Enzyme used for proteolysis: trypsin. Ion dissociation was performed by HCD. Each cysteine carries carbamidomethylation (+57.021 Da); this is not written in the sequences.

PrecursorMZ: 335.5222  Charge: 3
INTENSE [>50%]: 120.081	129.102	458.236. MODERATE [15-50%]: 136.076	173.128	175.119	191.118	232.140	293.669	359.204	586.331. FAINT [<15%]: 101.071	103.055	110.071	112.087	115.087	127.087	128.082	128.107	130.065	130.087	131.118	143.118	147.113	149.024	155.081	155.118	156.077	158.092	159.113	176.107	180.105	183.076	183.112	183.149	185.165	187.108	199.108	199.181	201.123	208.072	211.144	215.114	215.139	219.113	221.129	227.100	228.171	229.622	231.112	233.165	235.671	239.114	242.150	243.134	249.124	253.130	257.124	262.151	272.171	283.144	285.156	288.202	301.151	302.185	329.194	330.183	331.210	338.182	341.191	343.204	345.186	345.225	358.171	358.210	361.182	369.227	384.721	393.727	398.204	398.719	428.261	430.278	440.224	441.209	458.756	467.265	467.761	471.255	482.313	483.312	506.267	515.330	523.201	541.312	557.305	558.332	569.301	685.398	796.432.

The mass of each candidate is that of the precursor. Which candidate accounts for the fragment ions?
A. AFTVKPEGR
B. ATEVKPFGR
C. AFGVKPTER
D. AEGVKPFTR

A; AFTVKPEGR. The number of matched b and y ions is 12 for A, 3 for B, 4 for C and 2 for D.

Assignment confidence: 99%
Peak identities: 175.119 [y1]; 232.140 [y2]; 361.182 [y3]; 458.236 [y4]; 229.622 [y4++]; 586.331 [y5]; 293.669 [y5++]; 685.398 [y6]; 343.204 [y6++]; 393.727 [y7++]; 467.265 [y8++]; 219.113 [b2]; 158.092 [y1-NH3]; 215.114 [y2-NH3]; 440.224 [y4-H2O]; 441.209 [y4-NH3]; 569.301 [y5-NH3]; 285.156 [y5-NH3++]; 384.721 [y7-H2O++]; 191.118 [a2]; 173.128 [TV-CO internal]; 183.112 [TV-H2O internal]; 201.123 [TV internal]; 221.129 [FT-CO internal]; 228.171 [VK internal]; 231.112 [FT-H2O internal]; 249.124 [FT internal]; 112.087 [Imm-R-NH3]; 120.081 [Imm-F]